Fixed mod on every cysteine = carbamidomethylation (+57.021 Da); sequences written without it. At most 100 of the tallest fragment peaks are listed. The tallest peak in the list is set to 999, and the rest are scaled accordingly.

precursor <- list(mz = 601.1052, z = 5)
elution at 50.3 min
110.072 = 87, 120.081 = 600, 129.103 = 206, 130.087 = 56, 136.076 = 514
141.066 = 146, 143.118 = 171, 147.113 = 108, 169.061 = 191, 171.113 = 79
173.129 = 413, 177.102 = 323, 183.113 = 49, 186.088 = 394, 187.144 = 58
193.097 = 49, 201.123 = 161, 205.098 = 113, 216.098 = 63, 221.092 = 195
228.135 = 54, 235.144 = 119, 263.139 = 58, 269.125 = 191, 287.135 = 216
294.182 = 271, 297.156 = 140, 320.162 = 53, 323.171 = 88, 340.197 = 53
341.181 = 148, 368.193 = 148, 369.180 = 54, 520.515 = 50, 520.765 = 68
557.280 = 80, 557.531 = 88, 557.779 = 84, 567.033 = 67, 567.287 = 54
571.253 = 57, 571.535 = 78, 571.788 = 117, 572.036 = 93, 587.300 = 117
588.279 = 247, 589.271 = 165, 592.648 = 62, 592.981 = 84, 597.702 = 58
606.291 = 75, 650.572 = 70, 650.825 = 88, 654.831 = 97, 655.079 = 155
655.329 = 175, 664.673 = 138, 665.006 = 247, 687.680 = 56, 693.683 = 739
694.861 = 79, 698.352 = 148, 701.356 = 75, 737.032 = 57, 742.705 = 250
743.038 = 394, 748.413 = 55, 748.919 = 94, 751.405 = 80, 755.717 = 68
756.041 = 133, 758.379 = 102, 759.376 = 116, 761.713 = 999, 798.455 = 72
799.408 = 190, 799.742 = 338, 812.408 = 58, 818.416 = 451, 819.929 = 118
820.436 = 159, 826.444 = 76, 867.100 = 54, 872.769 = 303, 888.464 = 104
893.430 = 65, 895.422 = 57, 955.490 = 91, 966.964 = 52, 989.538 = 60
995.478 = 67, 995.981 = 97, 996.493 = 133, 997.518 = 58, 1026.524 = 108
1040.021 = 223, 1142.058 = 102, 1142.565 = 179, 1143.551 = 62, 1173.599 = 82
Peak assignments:
147.11,y1
294.18,y2
698.35,y5
826.44,y6
955.49,y7
1026.52,y8
1173.60,y9
587.30,y9²⁺
694.86,y11²⁺
751.41,y12²⁺
819.93,y13²⁺
888.46,y14²⁺
592.65,y14³⁺
996.49,y16²⁺
664.67,y16³⁺
1040.02,y17²⁺
693.68,y17³⁺
742.71,y18³⁺
1142.06,y19²⁺
761.71,y19³⁺
799.41,y20³⁺
818.42,y21³⁺
872.77,y22³⁺
186.09,b2
287.14,b3
606.29,b6
129.10,y1-H2O
130.09,y1-NH3
169.06,b2-NH3
269.13,b3-H2O
368.19,b4-H2O
369.18,b4-NH3
588.28,b6-H2O
701.36,b7-H2O
758.38,b8-H2O
759.38,b8-NH3
597.70,p-NH3⁵⁺
143.12,GL-CO internal
171.11,GL internal
173.13,TV-CO internal
177.10,GF-CO internal
183.11,TV-H2O internal
193.10,YG-CO internal
201.12,TV internal
205.10,GF internal
216.10,NT internal
221.09,YG internal
228.14,GLG internal
235.14,VY-CO internal
263.14,VY internal
320.16,VYG internal
110.07,immonium H
120.08,immonium F
136.08,immonium Y
592.98,y14³⁺ iso1
665.01,y16³⁺ iso1
743.04,y18³⁺ iso1
799.74,y20³⁺ iso1
820.44,y13²⁺ iso1
1142.57,y19²⁺ iso1
Matches:
1. ANTVYGLGFSSEHHLSKFAEKFQEFK: very strong
Mods: none | Theoretical neutral mass: 3000.4770 Da | Precursor mass error: +4.2 ppm | Bonds covered: 20 of 25 | Organism: Homo sapiens | Neutral mass: 3000.490 Da | Order not shown by the fragments: A1-N2, S11-E12, S16-K17, F22-E24

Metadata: The sample originates from Homo sapiens. Peptides were generated by digestion with trypsin. Fragmentation type: HCD.